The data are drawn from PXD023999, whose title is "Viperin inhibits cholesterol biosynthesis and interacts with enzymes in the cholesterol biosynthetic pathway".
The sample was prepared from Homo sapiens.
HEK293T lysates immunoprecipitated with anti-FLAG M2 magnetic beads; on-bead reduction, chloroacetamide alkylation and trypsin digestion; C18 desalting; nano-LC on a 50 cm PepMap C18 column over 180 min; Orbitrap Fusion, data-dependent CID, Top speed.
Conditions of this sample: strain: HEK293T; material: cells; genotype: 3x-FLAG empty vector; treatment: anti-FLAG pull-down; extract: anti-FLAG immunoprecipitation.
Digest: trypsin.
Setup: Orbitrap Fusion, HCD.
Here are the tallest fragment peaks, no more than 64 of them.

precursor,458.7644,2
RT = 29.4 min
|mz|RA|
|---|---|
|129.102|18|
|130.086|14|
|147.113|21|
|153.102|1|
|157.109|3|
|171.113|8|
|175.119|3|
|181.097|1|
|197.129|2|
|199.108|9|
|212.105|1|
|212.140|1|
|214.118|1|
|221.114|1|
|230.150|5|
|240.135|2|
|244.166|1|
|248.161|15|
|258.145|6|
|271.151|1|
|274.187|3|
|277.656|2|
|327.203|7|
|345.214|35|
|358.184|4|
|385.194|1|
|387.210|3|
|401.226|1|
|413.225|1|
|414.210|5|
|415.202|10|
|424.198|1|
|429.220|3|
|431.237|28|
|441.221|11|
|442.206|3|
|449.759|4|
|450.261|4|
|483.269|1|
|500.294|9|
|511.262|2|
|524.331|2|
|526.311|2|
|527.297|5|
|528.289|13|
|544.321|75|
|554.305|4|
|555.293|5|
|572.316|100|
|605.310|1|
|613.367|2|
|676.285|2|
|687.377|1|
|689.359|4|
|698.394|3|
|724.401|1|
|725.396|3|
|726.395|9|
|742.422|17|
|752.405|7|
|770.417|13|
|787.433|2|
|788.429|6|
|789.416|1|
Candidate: RNSTIPTK 99%
Mods: none
Formula: C38H69N13O13
Error: +0.5 ppm
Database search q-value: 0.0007
Observed mass: 915.514 Da
Peak annotations: 147.11 = y1, 248.16 = y2, 345.21 = y3, 271.15 = b2, 358.18 = b3, 572.32 = b5, 770.42 = b7, 129.10 = y1-18, 130.09 = y1-17, 230.15 = y2-18, 327.20 = y3-18, 441.22 = b4-18, 442.21 = b4-17, 221.11 = b4-18^2, 554.31 = b5-18, 555.29 = b5-17, 277.66 = b5-18^2, 752.41 = b7-18, 544.32 = a5, 742.42 = a7, 449.76 = precursor-18^2, 171.11 = int(PT-28), 181.10 = int(PT-18), 199.11 = int(PT), 450.26 = precursor-18^2+i